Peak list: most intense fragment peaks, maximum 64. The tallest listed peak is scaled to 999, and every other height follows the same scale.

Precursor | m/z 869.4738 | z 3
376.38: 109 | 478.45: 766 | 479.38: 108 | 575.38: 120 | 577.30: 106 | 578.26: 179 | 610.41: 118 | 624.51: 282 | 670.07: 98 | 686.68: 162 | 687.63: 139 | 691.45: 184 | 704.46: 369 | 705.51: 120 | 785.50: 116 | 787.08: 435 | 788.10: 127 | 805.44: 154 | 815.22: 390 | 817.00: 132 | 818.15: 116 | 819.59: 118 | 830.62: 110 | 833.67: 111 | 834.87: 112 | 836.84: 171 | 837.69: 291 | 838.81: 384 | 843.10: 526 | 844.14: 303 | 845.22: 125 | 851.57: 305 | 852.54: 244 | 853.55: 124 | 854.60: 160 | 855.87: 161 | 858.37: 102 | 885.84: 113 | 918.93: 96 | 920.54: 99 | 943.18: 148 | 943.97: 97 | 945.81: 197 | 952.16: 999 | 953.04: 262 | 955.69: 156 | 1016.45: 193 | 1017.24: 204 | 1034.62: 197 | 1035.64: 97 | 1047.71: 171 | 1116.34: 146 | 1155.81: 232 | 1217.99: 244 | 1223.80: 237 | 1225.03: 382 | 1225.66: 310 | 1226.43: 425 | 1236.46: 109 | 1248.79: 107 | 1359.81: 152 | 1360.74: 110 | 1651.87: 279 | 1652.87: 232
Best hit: (tmt)-RK(tmt)PDYEPVENTDEAQK(tmt) (confident)
Formula: C105[13C]12H187N26[15N]3O37
Precursor mass error: +1.5 ppm
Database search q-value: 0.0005
Source protein: ADP-ribosylation factor GTPase-activating protein 3 (ARFGAP3, Q9NP61)
Residues: 404-419
Protein's organism: Homo sapiens
Order not shown by the fragments: R1-D4, Y5-E6, P7-E9, A14-Q15
Fragment assignments: 376.38 y1+, 575.38 y3+, 704.46 y4+, 819.59 y5+, 920.54 y6+, 1034.62 y7+, 1359.81 y10+, 1651.87 y12+, 955.69 b4+, 478.45 b4++, 624.51 b6++, 787.08 b9++, 952.16 b12++, 1116.34 b15++, 943.18 b12-H2O++, 1016.45 b13++ or y7-H2O+, 705.51 y4+ isotope, 1035.64 y7+ isotope, 1360.74 y10+ isotope, 1652.87 y12+ isotope

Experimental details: Species: Homo sapiens. Sample conditions: material: GFP-trap pulldown from cultured cells; treatment: GFP-trap pull-down; method: TMT 10plex, high-pH fractionated, SPS-MS3, Proteome Discoverer result file. Enzyme: trypsin. Tandem mass spectra were obtained by CID. The fragment scans are low resolution (about ±0.5 m/z).